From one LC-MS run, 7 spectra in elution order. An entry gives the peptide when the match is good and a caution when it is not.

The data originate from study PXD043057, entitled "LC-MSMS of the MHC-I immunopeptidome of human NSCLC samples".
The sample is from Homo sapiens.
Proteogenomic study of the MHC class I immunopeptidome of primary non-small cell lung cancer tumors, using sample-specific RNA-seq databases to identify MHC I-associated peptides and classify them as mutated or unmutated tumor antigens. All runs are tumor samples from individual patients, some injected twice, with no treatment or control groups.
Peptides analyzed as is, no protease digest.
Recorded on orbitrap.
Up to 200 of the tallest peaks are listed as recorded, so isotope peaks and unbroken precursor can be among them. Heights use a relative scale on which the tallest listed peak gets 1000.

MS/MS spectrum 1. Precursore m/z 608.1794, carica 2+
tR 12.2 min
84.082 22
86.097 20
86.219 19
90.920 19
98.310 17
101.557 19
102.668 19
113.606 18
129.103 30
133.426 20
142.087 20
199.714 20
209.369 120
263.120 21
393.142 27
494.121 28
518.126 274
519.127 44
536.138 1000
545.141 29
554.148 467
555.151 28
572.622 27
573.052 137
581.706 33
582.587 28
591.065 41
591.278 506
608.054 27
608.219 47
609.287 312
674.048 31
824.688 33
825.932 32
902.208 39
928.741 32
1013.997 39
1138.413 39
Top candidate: no confident match

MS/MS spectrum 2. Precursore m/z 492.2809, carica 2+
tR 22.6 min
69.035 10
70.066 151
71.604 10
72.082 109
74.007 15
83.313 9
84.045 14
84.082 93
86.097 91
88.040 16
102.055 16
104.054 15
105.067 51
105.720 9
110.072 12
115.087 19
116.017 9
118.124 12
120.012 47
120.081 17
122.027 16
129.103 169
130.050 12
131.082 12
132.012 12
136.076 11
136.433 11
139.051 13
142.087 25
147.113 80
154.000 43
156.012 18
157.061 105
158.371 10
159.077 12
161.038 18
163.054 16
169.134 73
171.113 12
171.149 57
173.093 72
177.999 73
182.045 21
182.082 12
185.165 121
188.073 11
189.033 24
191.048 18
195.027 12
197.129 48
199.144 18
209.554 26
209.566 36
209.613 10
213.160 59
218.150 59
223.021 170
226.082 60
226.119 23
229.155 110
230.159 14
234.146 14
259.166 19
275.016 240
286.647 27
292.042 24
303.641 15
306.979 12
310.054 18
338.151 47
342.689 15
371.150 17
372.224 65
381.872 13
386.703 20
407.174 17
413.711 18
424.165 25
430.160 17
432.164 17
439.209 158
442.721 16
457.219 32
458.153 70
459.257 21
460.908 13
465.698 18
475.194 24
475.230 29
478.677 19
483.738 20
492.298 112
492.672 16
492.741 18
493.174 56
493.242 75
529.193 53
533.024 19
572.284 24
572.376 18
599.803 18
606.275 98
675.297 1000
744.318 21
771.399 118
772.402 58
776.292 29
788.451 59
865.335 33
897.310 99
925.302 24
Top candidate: LVSPQSPQK [about even]
Assignments: 129.103 -> y1-H2O | 70.066 -> imm. P | 185.165 -> a2 | 771.399 -> y7 | 72.082 -> imm. V | 84.082 -> imm. K-NH3 | 86.097 -> imm. L/I | 147.113 -> y1 | 372.224 -> y3 | 213.160 -> b2 | 772.402 -> y7 iso1 | 459.257 -> y4 | 342.689 -> y6++ | 84.045 -> imm. Q-NH3

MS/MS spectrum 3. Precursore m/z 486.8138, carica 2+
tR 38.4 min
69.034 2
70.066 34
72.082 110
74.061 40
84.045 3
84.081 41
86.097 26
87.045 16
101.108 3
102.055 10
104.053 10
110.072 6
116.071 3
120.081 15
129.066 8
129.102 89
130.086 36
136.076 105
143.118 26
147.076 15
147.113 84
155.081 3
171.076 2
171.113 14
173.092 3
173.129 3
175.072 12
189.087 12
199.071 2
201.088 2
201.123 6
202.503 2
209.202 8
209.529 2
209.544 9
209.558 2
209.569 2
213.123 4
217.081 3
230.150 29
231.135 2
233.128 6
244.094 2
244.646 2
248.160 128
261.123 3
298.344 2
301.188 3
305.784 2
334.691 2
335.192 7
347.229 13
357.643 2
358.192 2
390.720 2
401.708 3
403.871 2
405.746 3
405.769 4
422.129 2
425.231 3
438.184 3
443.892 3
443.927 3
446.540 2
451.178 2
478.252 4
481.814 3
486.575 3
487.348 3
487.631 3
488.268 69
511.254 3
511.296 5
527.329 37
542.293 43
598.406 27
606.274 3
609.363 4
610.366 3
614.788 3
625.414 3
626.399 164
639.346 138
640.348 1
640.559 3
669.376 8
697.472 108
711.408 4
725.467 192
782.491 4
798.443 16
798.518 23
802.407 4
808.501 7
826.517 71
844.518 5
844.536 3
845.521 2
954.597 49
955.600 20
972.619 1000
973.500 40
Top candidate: RILSGVVTK [highly likely]
Assignments: 972.619 -> p | 725.467 -> b7 | 626.399 -> b6 | 248.160 -> y2 | 72.082 -> imm. V | 697.472 -> a7 | 129.102 -> y1-H2O | 147.113 -> y1 | 826.517 -> b8 | 84.081 -> imm. K-NH3 | 74.061 -> imm. T | 527.329 -> b5 | 130.086 -> y1-NH3 | 230.150 -> y2-H2O | 598.406 -> a6 | 86.097 -> imm. L/I | 798.518 -> a8 | 347.229 -> y3 | 808.501 -> b8-H2O | 101.108 -> imm. K | 231.135 -> y2-NH3

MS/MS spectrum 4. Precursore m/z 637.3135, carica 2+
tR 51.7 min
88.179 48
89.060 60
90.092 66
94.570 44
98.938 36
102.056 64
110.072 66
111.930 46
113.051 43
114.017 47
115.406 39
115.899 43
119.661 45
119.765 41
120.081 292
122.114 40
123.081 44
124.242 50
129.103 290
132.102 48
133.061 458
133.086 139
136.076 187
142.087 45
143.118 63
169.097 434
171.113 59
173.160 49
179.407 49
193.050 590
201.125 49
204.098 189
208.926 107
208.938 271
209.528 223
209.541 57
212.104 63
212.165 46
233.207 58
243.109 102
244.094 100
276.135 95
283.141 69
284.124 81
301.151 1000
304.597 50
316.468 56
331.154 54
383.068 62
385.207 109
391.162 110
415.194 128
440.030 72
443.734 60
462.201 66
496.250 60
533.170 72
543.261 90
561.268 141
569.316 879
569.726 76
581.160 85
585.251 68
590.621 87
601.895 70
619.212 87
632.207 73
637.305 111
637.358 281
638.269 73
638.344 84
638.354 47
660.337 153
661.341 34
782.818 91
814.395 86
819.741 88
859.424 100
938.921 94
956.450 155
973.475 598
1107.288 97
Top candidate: VAFQDVAQNPAN [almost certain]
Assignments: 301.151 -> y3 | 973.475 -> b9 | 133.061 -> y1 | 120.081 -> imm. F | 204.098 -> y2 | 956.450 -> y9 | 660.337 -> b6 | 561.268 -> b5 | 415.194 -> y4 | 391.162 -> int(FQD) | 859.424 -> b8 | 284.124 -> y3-NH3 | 283.141 -> y3-H2O | 462.201 -> int(AFQD) | 143.118 -> a2 | 171.113 -> b2 | 661.341 -> b6 iso1

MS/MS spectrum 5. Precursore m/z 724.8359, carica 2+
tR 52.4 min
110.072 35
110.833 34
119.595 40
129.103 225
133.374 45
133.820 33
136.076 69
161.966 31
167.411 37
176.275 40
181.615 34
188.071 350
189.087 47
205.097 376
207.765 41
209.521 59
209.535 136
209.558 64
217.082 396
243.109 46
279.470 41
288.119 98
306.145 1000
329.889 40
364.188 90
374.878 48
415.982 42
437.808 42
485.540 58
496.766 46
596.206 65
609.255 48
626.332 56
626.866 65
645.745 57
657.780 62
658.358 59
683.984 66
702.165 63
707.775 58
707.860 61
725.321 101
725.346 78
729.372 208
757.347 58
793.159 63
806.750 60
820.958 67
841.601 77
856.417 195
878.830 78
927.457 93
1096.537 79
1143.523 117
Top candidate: none found

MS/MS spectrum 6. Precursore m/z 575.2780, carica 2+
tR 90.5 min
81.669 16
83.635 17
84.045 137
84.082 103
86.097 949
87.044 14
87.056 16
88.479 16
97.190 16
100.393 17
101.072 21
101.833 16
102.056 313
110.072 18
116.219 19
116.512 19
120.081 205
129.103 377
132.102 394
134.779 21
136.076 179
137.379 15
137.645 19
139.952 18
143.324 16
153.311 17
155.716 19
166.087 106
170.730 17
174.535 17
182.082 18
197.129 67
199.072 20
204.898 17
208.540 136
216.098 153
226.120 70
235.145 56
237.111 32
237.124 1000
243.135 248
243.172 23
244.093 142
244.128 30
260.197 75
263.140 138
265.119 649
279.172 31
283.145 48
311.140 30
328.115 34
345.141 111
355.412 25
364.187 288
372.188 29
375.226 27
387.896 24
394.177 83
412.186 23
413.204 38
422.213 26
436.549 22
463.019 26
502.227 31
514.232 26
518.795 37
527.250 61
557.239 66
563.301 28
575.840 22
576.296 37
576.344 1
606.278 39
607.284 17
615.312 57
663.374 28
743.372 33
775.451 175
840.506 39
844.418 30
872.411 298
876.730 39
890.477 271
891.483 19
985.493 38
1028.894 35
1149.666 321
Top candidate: TYVYFTNEL [about even]
Assignments: 237.124 -> a2 | 86.097 -> imm. L/I | 265.119 -> b2 | 132.102 -> y1 | 102.056 -> imm. E | 364.187 -> b3 | 243.135 -> y2-H2O | 120.081 -> imm. F | 136.076 -> imm. Y | 216.098 -> int(TN) | 244.093 -> int(NE) | 263.140 -> int(YV) | 84.045 -> imm. E-H2O | 345.141 -> int(TNE) | 394.177 -> int(YFT-H2O) | 527.250 -> b4 | 235.145 -> int(YV-CO) | 283.145 -> int(YF-CO) | 606.278 -> y5-NH3 | 311.140 -> int(YF) | 412.186 -> int(YFT) | 607.284 -> y5-NH3 iso1 | 87.056 -> imm. N

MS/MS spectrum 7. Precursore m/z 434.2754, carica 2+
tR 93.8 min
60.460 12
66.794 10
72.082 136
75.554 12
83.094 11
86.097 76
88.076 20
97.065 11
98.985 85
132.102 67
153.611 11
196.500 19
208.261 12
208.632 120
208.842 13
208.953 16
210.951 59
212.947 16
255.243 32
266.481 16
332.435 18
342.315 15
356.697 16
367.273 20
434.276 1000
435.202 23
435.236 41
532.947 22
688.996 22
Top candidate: not identified